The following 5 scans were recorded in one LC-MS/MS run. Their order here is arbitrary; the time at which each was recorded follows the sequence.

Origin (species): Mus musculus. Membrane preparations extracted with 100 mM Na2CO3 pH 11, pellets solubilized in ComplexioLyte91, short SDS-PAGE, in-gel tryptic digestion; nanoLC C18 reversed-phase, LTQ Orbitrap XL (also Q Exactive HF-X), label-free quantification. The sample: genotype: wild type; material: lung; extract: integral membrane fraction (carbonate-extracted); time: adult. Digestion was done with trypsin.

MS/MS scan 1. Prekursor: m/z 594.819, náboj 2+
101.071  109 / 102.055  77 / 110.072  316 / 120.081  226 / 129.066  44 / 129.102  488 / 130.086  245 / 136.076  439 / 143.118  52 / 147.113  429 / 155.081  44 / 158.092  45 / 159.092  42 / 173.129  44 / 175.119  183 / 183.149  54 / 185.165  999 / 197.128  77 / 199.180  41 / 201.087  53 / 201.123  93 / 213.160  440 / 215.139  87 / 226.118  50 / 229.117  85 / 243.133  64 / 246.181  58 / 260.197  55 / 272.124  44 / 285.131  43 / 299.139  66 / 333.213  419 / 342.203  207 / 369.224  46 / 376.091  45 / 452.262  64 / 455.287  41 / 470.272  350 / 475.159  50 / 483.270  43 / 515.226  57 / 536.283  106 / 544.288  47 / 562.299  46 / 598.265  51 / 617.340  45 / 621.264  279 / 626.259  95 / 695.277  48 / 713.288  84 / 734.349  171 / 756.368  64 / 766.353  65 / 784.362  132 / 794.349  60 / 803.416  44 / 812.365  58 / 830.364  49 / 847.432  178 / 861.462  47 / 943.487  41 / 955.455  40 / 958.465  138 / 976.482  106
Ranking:
  LVELLC(+47.98)HSVK: 90%
Peaks accounted for: 147.113 (y1); 246.181 (y2); 333.213 (y3); 470.272 (y4); 621.264 (y5); 734.349 (y6); 847.432 (y7); 976.482 (y8); 213.160 (b2); 342.203 (b3); 455.287 (b4); 129.102 (y1-H2O); 130.086 (y1-NH3); 452.262 (y4-H2O); 958.465 (y8-H2O); 185.165 (a2); 201.123 (int. VE-CO); 215.139 (int. EL-CO); 229.117 (int. VE); 243.133 (int. EL); 376.091 (int. C(+47.98)HS); 475.159 (int. C(+47.98)HSV); 515.226 (int. LLC(+47.98)H); 102.055 (E immonium); 110.072 (H immonium)
Elution time: 78.7 minutes

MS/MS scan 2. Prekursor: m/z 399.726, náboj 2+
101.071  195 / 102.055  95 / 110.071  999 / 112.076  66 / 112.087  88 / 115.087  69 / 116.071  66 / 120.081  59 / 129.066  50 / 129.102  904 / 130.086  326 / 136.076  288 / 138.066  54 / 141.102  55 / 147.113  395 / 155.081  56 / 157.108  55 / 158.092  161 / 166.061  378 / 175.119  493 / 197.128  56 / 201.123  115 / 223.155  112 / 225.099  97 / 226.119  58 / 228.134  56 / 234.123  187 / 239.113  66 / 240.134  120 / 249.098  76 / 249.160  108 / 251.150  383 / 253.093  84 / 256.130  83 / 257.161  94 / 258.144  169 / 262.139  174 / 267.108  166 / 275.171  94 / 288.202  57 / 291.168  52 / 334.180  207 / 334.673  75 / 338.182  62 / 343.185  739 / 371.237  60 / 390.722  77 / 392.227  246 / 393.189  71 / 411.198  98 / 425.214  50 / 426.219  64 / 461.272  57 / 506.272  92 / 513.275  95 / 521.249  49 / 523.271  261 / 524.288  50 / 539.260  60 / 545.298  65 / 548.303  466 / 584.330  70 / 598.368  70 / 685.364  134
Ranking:
  IHSSVQK: 99%
Peaks accounted for: 147.113 (y1); 275.171 (y2); 461.272 (y4); 548.303 (y5); 685.364 (y6); 343.185 (y6^2+); 251.150 (b2); 338.182 (b3); 425.214 (b4); 129.102 (y1-H2O); 130.086 (y1-NH3); 257.161 (y2-H2O); 258.144 (y2-NH3); 334.180 (y6-H2O^2+); 334.673 (y6-NH3^2+); 506.272 (b5-H2O); 223.155 (a2); 390.722 (precursor-H2O^2+); 225.099 (int. HS); 228.134 (int. VQ); 411.198 (int. HSSV); 101.071 (Q immonium); 110.071 (H immonium)
Elution time: 19.1 minutes

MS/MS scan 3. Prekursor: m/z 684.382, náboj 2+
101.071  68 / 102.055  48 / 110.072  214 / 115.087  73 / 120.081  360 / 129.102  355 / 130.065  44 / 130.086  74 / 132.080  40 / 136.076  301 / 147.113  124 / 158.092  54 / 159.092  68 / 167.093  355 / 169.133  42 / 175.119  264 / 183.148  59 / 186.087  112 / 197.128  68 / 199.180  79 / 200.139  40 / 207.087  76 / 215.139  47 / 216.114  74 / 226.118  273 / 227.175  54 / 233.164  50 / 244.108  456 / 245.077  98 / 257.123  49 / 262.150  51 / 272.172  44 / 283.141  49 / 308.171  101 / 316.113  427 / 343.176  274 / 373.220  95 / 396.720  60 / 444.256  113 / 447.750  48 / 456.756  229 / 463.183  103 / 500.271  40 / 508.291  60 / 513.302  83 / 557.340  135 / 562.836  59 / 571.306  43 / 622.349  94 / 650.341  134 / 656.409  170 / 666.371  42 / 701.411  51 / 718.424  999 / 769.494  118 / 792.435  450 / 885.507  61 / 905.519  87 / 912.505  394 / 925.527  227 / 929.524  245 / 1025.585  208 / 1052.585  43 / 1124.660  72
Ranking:
  GWVIH(+57.02)PLGLYR: 90%
Peaks accounted for: 175.119 (y1); 508.291 (y4); 718.424 (y6); 912.505 (y7); 456.756 (y7^2+); 1025.585 (y8); 513.302 (y8^2+); 1124.660 (y9); 562.836 (y9^2+); 244.108 (b2); 343.176 (b3); 650.341 (b5); 158.092 (y1-NH3); 216.114 (a2); 622.349 (a5); 308.171 (int. IH(+57.02)); 110.072 (H immonium); 136.076 (Y immonium); 159.092 (W immonium)
Elution time: 105.4 minutes

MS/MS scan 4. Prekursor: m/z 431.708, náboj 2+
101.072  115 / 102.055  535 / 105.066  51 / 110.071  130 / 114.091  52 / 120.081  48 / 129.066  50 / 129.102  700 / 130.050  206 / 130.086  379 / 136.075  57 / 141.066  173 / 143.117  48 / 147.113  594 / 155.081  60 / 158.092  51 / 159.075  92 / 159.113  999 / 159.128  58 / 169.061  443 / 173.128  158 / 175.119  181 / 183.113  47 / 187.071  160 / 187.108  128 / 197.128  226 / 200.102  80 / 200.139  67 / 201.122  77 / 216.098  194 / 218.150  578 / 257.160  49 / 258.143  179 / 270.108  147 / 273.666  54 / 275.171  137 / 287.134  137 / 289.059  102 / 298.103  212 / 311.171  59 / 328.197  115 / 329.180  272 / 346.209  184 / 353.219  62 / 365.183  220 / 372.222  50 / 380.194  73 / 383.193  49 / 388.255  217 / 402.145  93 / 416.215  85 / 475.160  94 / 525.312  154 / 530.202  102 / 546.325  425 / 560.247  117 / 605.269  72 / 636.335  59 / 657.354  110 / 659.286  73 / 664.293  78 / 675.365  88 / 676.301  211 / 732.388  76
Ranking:
  SVC(+47.98)HLQK: 90%
Peaks accounted for: 147.113 (y1); 275.171 (y2); 388.255 (y3); 525.312 (y4); 187.108 (b2); 475.160 (b4); 129.102 (y1-H2O); 130.086 (y1-NH3); 257.160 (y2-H2O); 258.143 (y2-NH3); 659.286 (y5-NH3); 159.113 (a2); 402.145 (int. C(+47.98)HL); 530.202 (int. C(+47.98)HLQ); 101.072 (Q immonium); 110.071 (H immonium)
Elution time: 21.3 minutes

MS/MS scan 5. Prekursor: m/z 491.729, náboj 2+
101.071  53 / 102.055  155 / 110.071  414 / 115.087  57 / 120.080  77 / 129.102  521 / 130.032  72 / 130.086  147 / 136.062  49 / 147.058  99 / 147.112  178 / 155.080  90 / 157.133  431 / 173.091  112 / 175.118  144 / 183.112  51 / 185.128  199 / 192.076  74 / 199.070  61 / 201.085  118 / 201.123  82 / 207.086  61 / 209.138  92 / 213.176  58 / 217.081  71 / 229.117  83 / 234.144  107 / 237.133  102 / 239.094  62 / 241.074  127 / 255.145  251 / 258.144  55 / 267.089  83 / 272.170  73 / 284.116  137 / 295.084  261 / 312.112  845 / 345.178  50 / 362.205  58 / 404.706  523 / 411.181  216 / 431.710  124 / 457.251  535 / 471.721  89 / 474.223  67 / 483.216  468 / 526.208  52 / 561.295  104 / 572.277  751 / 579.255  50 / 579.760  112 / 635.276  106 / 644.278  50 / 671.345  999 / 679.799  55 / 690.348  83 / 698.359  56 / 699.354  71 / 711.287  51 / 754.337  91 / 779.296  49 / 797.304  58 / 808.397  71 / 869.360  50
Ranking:
  C(+71.04)HVDGGAPR: 90%
Peaks accounted for: 175.118 (y1); 272.170 (y2); 457.251 (y5); 572.277 (y6); 671.345 (y7); 808.397 (y8); 404.706 (y8^2+); 312.112 (b2); 411.181 (b3); 526.208 (b4); 711.287 (b7); 255.145 (y2-NH3); 147.058 (a1); 284.116 (a2); 483.216 (precursor-NH3^2+); 209.138 (int. HV-CO); 237.133 (int. HV); 110.071 (H immonium)
Elution time: 18.4 minutes